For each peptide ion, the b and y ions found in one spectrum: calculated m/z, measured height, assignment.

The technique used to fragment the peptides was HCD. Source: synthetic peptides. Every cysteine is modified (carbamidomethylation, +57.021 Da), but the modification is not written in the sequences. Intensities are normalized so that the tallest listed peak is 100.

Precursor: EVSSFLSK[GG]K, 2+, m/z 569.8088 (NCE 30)
147.1128 22 y1+
229.1183 27 b2+
316.1503 4 b3+
368.7213 7 y5++
389.2507 24 y2+
403.1823 4 b4+
455.7533 8 y7++
476.2827 73 y3+
589.3668 71 y4+
736.4352 72 y5+
823.4672 33 y6+
910.4993 100 y7+

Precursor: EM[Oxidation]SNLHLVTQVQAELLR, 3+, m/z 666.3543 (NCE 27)
175.1190 9 y1+
277.0853 7 b2+
288.2030 7 y2+
301.1870 2 y5++
364.6552 5 b6++
365.2163 8 y6++
401.2871 13 y3+
414.7505 7 y7++
421.1973 8 b7++
470.7315 6 b8++
478.7798 2 y8++
521.2553 5 b9++
529.3036 5 y9++
530.3297 27 y4+
585.2846 15 b10++
591.2443 1 b5+
601.3668 83 y5+
634.8188 8 b11++
698.8481 2 b12++
703.9094 4 y12++
728.3032 4 b6+
729.4254 100 y6+
734.3666 2 b13++
817.4728 1 y14++
828.4938 42 y7+
841.3873 5 b7+
860.9888 17 y15++
940.4557 10 b8+
956.5524 11 y8+
1041.5034 5 b9+
1057.6000 15 y9+
1156.6685 5 y10+
1169.5619 7 b10+
1268.6304 4 b11+

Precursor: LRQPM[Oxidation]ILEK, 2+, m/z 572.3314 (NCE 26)
147.1128 69 y1+
270.1924 16 b2+
276.1554 53 y2+
321.6732 31 b5++
378.2153 33 b6++
389.2395 30 y3+
398.2510 11 b3+
434.7573 14 b7++
499.2786 19 b8++
502.3235 9 y4+
642.3392 31 b5+
746.4117 17 y6+
755.4233 59 b6+
868.5073 86 b7+
874.4703 12 y7+
997.5499 100 b8+

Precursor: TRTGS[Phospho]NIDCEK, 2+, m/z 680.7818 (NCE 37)
147.1128 92 y1+
276.1554 29 y2+
436.1860 100 y3+
551.2130 74 y4+
925.3775 29 b8+